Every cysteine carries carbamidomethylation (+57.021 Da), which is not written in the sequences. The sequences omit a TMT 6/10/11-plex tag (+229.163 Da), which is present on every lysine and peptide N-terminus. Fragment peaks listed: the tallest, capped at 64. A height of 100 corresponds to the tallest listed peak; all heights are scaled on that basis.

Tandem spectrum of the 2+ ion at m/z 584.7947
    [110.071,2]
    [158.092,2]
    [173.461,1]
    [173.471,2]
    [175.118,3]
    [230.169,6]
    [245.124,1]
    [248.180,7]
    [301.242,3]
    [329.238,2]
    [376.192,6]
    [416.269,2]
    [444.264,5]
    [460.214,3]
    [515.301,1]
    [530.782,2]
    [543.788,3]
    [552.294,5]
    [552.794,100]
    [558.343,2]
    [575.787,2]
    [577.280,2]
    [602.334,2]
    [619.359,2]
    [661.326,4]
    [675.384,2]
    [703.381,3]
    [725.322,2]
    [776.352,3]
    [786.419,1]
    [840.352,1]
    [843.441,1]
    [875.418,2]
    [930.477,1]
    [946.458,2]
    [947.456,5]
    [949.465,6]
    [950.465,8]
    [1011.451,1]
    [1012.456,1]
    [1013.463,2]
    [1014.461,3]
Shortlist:
#1 VDASTM[+15.9949]GSR (confidence 90%)
Precursor mass error: -0.7 ppm
Cleavages seen: 6 of 8
Order not shown by the fragments: M6-S8
Explained peaks: 552.794 is precursor-CH4SO 2+, 230.169 is whole tag, 444.264 is b2, 661.326 is y7-CH4SO, 776.352 is y8-CH4SO, 175.118 is y1, 301.242 is a1, 703.381 is b5, 329.238 is b1, 575.787 is precursor-H2O 2+, 675.384 is a5, 602.334 is b4, 158.092 is y1-NH3, 416.269 is a2, 725.322 is y7, 515.301 is b3, 245.124 is y2-NH3, 786.419 is b6-CH4SO, 840.352 is y8, 843.441 is b7-CH4SO

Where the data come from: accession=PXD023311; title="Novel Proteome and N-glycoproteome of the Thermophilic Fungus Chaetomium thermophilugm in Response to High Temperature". The origin of the sample is Thermochaetoides thermophila. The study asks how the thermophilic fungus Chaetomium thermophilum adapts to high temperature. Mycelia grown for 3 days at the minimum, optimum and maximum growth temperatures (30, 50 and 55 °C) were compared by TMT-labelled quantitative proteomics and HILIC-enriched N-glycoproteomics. Mycelium ground in liquid nitrogen, phenol extraction, trypsin digestion, TMT-10plex labelling, high-pH reversed-phase fractionation; HILIC glycopeptide enrichment with PNGase F deglycosylation; nanoLC-MS/MS data-dependent acquisition on Orbitrap. Conditions of this sample: strain: CGMCC 3.17990; material: mycelium; medium: CCM medium; time: 3 days growth; temperature: 30, 50 and 55 °C mixed in one TMT set; fraction: 18. Protease used: trypsin. Mass spectrometer: Q Exactive Plus. Fragmentation method: HCD.